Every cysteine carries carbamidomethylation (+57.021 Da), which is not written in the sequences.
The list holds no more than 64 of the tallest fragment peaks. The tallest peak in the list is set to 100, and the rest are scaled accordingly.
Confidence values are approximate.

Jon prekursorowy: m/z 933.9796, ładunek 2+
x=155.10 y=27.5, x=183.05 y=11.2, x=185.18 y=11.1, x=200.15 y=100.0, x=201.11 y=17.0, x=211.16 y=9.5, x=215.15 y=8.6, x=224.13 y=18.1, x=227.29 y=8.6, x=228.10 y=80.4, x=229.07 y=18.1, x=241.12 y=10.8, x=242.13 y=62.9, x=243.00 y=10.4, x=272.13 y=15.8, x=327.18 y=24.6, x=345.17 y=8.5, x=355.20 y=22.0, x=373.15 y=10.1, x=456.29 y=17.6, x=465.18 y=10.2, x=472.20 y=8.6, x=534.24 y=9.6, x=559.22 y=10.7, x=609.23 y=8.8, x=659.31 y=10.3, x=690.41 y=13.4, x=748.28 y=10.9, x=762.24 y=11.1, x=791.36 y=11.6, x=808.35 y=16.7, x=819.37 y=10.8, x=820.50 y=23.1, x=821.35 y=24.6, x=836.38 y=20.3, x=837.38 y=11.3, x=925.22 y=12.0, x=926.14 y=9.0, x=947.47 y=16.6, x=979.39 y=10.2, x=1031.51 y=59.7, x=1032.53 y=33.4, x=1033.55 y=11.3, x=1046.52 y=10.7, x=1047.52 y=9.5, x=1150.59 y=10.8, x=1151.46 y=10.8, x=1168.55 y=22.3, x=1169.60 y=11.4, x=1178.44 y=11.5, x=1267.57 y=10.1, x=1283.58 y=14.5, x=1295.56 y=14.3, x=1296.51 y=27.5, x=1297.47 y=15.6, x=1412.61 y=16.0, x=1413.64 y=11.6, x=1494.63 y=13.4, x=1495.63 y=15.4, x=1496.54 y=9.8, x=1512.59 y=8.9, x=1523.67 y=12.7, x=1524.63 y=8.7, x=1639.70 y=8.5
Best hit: NIVQEDHPIMSFTISK(+8) 0.99
Modified residues: a heavy SILAC label on K16 | Precursor error: +0.5 ppm | Backbone bonds with an ion: 12 of 15 | Protein: WD repeat-containing protein 26 (WDR26, Q9H7D7) | Position in protein: 521-536 | Order not shown by the fragments: N1-I2, P8-I9, S11-F12
Assignments:
- 200.15: a2
- 228.10: b2
- 242.13: y2
- 1031.51: y9
- 1032.53: y9 isotope
- 155.10: y1
- 821.35: y7
- 327.18: b3
- 820.50: y14²⁺
- 1168.55: y10
- 355.20: y3
- 836.38: b7
- 224.13: y2-H2O
- 456.29: y4
- 808.35: a7
- 1412.61: y12
- 1495.63: b13-NH3
- 1283.58: y11
- 1494.63: b13-H2O
- 690.41: y6
- 1523.67: y13-NH3
- 925.22: precursor-H2O²⁺
- 1413.64: y12 isotope
- 1169.60: y10 isotope
- 837.38: b7 isotope
- 819.37: b7-NH3
- 1150.59: y10-H2O
- 1046.52: b9
- 1496.54: b13-NH3 isotope
- 211.16: b2-NH3
- 1512.59: b13
- 1524.63: y13-NH3 isotope
- 1639.70: y14

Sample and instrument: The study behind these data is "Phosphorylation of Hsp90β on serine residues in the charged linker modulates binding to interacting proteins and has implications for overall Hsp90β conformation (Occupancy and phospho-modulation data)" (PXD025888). Biological source: Homo sapiens. The peptides were measured on Orbitrap Fusion. MS2 resolution: low (0.5 m/z tolerance).